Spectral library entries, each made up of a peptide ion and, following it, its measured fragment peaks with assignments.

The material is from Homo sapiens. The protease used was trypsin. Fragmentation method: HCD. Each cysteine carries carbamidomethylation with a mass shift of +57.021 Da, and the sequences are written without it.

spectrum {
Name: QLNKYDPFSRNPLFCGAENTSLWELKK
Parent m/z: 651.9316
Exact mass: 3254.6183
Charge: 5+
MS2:
peak(120.081, 97) (Imm-F)
peak(129.102, 44) (y1-H2O+)
peak(133.043, 27) (Imm-C(cam))
peak(136.076, 25) (Imm-Y)
peak(147.113, 16) (y1+)
peak(159.092, 22) (Imm-W)
peak(165.102, 17)
peak(197.129, 16)
peak(214.154, 18) (a2+)
peak(275.208, 21) (y2+)
peak(289.096, 17) (internal CGA)
peak(372.688, 48) (b6-H2O++)
peak(388.292, 16) (y3+)
peak(509.940, 20)
peak(517.334, 25) (y4+)
peak(602.305, 20) (internal PFSRN)
peak(624.324, 18)
peak(673.337, 16) (b11-H2O++)
peak(673.829, 100) (b11-NH3++)
peak(682.341, 72) (b11++)
peak(688.364, 36) (y12++)
peak(703.413, 53) (y5+)
peak(744.365, 18) (b6-H2O+)
peak(745.355, 40) (b6-NH3+)
peak(759.869, 17) (y13-NH3++)
peak(765.399, 17)
peak(768.379, 46) (y13++)
peak(778.403, 18) (b13-H2O++)
peak(778.901, 38) (b13-NH3++)
peak(787.413, 17) (b13++)
peak(787.912, 19) (b13++ 13C)
peak(816.499, 29) (y6+)
peak(832.089, 20) (y21+++)
peak(841.913, 49) (y14++)
peak(852.436, 18) (b14-NH3++)
peak(903.531, 39) (y7+)
peak(1004.580, 23) (y8+)
peak(1118.620, 24) (y9+)
peak(1247.662, 17) (y10+)
peak(1375.726, 17) (y12+)
}
Chance of being right: 0.99

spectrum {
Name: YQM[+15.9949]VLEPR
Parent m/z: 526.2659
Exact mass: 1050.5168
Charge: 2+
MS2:
peak(101.071, 7) (Imm-Q)
peak(102.055, 4) (Imm-E)
peak(110.072, 26)
peak(115.087, 6)
peak(120.081, 28)
peak(129.103, 40)
peak(130.087, 12)
peak(136.076, 100) (Imm-Y)
peak(143.119, 5)
peak(147.045, 4)
peak(147.113, 12)
peak(171.114, 5)
peak(175.119, 36) (y1+)
peak(181.097, 38)
peak(195.077, 4)
peak(222.662, 23)
peak(222.677, 9)
peak(222.688, 12)
peak(235.145, 4)
peak(255.145, 6) (y2-NH3+)
peak(259.075, 4)
peak(272.172, 63) (y2+)
peak(275.103, 12) (b2-NH3+)
peak(288.203, 5)
peak(292.130, 32) (b2+)
peak(401.215, 14) (y3+)
peak(402.245, 5)
peak(435.729, 5) (y7-H2O++)
peak(439.166, 13) (b3+)
peak(476.748, 13)
peak(479.717, 5)
peak(497.834, 16)
peak(508.745, 4)
peak(514.300, 27) (y4+)
peak(561.303, 5)
peak(613.368, 30) (y5+)
peak(669.386, 4)
peak(696.405, 38) (y6-CH4SO+)
peak(760.405, 34) (y6+)
peak(871.433, 5) (y7-NH3+)
}
Chance of being right: 0.99

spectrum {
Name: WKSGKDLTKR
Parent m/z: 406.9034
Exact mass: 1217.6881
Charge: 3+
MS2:
peak(101.071, 8)
peak(102.055, 16)
peak(110.071, 29)
peak(115.087, 6)
peak(120.081, 18)
peak(129.102, 100)
peak(130.065, 8)
peak(130.087, 7)
peak(132.081, 17)
peak(136.076, 32)
peak(137.116, 77)
peak(147.113, 4)
peak(158.060, 22)
peak(159.092, 50) (Imm-W)
peak(169.097, 4)
peak(170.060, 25)
peak(175.119, 24) (y1+)
peak(181.139, 19)
peak(186.124, 8)
peak(189.087, 8)
peak(201.124, 8)
peak(238.160, 8)
peak(257.664, 7)
peak(270.160, 12)
peak(294.223, 63)
peak(298.154, 11) (b2-NH3+)
peak(303.212, 4) (y2+)
peak(391.897, 13)
peak(392.289, 9)
peak(400.581, 4)
peak(404.261, 18) (y3+)
peak(409.244, 7) (y7++)
peak(452.763, 53) (y8++)
peak(514.798, 7)
peak(516.811, 17) (y9++)
peak(517.335, 10)
peak(541.325, 23)
peak(542.303, 7)
peak(632.374, 23) (y5+)
peak(788.420, 22)
}
Chance of being right: 0.99

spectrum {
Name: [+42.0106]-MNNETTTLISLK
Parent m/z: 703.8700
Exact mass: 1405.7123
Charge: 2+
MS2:
peak(120.083, 15)
peak(139.041, 6)
peak(146.065, 41) (a1+)
peak(147.114, 14) (y1+)
peak(163.805, 6)
peak(174.060, 51) (b1+)
peak(210.082, 42)
peak(229.096, 13) (internal NN)
peak(230.080, 22)
peak(242.152, 19)
peak(260.199, 10) (y2+)
peak(277.121, 20)
peak(313.964, 14)
peak(347.234, 100) (y3+)
peak(359.125, 12)
peak(460.318, 22) (y4+)
peak(531.193, 19) (b4+)
peak(573.403, 20) (y5+)
peak(600.322, 13)
peak(608.832, 17) (y11-NH3++)
peak(617.846, 17)
peak(674.455, 14) (y6+)
peak(695.355, 19) (p-NH3++)
peak(775.501, 56) (y7+)
peak(859.525, 12) (y8-NH3+)
peak(876.549, 83) (y8+)
peak(940.435, 14)
peak(1005.595, 44) (y9+)
peak(1006.583, 18)
peak(1065.559, 21)
peak(1132.484, 15)
peak(1198.714, 16)
peak(1234.681, 15)
peak(1298.952, 12)
}
Chance of being right: 0.99

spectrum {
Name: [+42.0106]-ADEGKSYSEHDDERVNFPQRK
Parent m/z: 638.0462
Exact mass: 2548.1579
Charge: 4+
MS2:
peak(102.055, 8) (Imm-E)
peak(110.071, 16) (Imm-H)
peak(114.055, 15) (b1+)
peak(129.102, 19) (y1-H2O+)
peak(186.123, 8)
peak(229.082, 12) (b2+)
peak(245.076, 10)
peak(250.206, 7)
peak(274.187, 24)
peak(355.234, 8)
peak(373.242, 8)
peak(389.218, 15)
peak(451.216, 14)
peak(490.796, 20)
peak(514.259, 9) (y12+++)
peak(514.592, 15) (y12+++ 13C)
peak(576.773, 9)
peak(581.278, 9)
peak(587.326, 21) (y9++)
peak(606.021, 17)
peak(606.272, 20)
peak(609.781, 8) (y20++++)
peak(610.033, 17) (y20++++ 13C)
peak(610.288, 8) (y20++++ 13C2)
peak(633.791, 13) (p-NH3++++)
peak(634.044, 12) (p-NH3++++ 13C)
peak(639.822, 100)
peak(644.841, 8) (y10++)
peak(669.648, 14) (y16+++)
peak(702.351, 20) (y11++)
peak(712.339, 7) (y17+++)
peak(731.351, 20) (y18+++)
peak(768.694, 7)
peak(770.881, 13) (y12++)
peak(812.707, 12) (y20+++)
peak(878.915, 8) (y14++)
peak(906.442, 21)
peak(1003.969, 8) (y16++)
peak(1004.464, 11) (y16++ 13C)
peak(1005.461, 31)
}
Chance of being right: 0.99